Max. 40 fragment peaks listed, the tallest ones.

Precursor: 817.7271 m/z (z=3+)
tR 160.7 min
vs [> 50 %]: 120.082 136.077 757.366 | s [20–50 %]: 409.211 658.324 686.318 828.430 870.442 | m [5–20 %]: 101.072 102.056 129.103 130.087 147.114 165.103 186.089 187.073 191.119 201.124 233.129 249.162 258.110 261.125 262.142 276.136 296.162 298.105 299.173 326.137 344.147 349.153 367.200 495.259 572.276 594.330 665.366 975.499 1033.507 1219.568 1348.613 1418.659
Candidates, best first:
#1 YPPTAQVAFQEGEYLANYFDK (0.99)
Modifications: none | Elemental formula: C115H159N25O35 | Calculated monoisotopic mass: 2450.1430 Da | Error: +6.7 ppm | Share of listed intensity explained: 82% | Cleavages seen: 13 of 20 | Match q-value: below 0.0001 | Organism: Candida albicans | Residues the ladder does not order: Y1-P2, P3-Q6, V7-A8, G12-E13, L15-A16
Fragment annotation: 147.114 = y1; 262.142 = y2; 409.211 = y3; 572.276 = y4; 686.318 = y5; 870.442 = y7; 1033.507 = y8; 1219.568 = y10; 1348.613 = y11; 261.125 = b2; 658.324 = b6; 828.430 = b8; 975.499 = b9; 1418.659 = b13; 129.103 = y1-18; 130.087 = y1-17; 233.129 = a2; 186.089 = internal-AN; 187.073 = internal-EG; 258.110 = internal-QE; 276.136 = internal-FQ; 296.162 = internal-PPT; 299.173 = internal-AQV; 349.153 = internal-ANY; 367.200 = internal-PPTA; 495.259 = internal-PPTAQ; 594.330 = internal-PPTAQV; 101.072 = immonium Q; 102.056 = immonium E; 120.082 = immonium F; 136.077 = immonium Y

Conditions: The origin of the sample is Candida albicans. Conditions of this sample: material: isolated mitochondria; extract: FASP trypsin digest. Digested with trypsin. The peptide ions were fragmented by HCD; the mass spectrometer was LTQ Orbitrap Elite.